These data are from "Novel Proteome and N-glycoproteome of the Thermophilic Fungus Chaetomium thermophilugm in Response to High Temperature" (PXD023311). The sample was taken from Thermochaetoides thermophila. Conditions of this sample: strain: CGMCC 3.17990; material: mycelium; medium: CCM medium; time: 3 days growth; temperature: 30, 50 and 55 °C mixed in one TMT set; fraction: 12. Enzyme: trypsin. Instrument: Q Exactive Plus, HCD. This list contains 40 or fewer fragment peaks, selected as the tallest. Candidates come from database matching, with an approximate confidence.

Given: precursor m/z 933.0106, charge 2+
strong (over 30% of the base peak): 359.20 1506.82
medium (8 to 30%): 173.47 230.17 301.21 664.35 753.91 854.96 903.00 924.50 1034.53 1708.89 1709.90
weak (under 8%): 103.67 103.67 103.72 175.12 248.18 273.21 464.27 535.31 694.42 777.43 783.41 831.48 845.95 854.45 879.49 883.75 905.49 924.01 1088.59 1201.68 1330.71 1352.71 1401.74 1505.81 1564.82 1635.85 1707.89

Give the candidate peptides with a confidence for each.
(tmt)-AYAELQEK(tmt)DPSR
ID confidence: confident, 99%

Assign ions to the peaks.
175.12 = y_1+, 230.17 = intact tag, 273.21 = a_1+, 301.21 = b_1+, 359.20 = y_3+, 464.27 = b_2+, 535.31 = b_3+, 664.35 = b_4+, 753.91 = b_9++, 777.43 = b_5+, 831.48 = y_5+, 845.95 = b_11++, 905.49 = b_6+, 924.01 = prec-H2O++, 924.50 = prec-NH3++, 1034.53 = b_7+, 1088.59 = y_7+, 1201.68 = y_8+, 1330.71 = y_9+, 1401.74 = y_10+, 1506.82 = b_9+, 1564.82 = y_11+

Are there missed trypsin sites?
1, after K8.